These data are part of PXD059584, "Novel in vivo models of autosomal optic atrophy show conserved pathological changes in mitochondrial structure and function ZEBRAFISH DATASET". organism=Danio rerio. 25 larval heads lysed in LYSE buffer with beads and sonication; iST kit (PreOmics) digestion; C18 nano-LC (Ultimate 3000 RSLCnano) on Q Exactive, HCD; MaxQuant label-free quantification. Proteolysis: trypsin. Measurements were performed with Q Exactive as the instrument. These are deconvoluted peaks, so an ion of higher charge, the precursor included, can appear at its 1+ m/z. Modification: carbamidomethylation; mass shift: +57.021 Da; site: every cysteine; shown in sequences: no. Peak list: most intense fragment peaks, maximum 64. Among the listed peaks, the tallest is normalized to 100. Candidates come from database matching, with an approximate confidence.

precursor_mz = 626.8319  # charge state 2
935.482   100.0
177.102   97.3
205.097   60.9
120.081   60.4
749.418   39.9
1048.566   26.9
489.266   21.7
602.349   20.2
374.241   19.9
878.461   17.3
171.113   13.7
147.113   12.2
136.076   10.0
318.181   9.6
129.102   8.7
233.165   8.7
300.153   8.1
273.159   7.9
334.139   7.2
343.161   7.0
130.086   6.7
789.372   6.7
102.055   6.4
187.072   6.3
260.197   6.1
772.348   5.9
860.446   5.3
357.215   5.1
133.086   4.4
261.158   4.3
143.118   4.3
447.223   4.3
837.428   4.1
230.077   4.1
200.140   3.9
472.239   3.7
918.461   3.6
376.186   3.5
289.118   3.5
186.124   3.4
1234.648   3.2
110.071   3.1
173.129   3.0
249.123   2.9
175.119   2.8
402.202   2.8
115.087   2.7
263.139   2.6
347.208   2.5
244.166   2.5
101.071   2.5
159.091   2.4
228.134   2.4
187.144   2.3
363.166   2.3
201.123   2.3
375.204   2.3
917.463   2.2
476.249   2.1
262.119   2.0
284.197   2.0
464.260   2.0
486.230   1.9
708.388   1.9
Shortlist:
1) GFLGEFLDNLK	very high
Mods: none
Formula: C59H89N13O17
Mass error: -0.6 ppm
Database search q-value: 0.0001
Protein's organism: Danio rerio
Residues the ladder does not order: G1-F2
Fragment matches: imm(E) at 102.06, imm(F) at 120.08, y1-H2O at 129.10, y1-NH3 at 130.09, int(LG-CO) at 143.12, y1 at 147.11, int(LG) at 171.11, a2 at 177.10, int(GE) at 187.07, int(NL-CO) at 200.14, b2 at 205.10, int(NL) at 228.13, int(DN) at 230.08, int(FL-CO) at 233.17, y2 at 260.20, int(FL) at 261.16, int(LGE) at 300.15, b3 at 318.18, int(GEF) at 334.14, int(LDN) at 343.16, a4 at 347.21, y3-NH3 at 357.22, y3 at 374.24, b4 at 375.20, int(FLD) at 376.19, int(FLGE) at 447.22, y4-NH3 at 472.24, b5-H2O at 486.23, y4 at 489.27, y5 at 602.35, y6 at 749.42, y7-H2O at 860.45, y7 at 878.46, y8-NH3 at 918.46, y8 at 935.48, y9 at 1048.57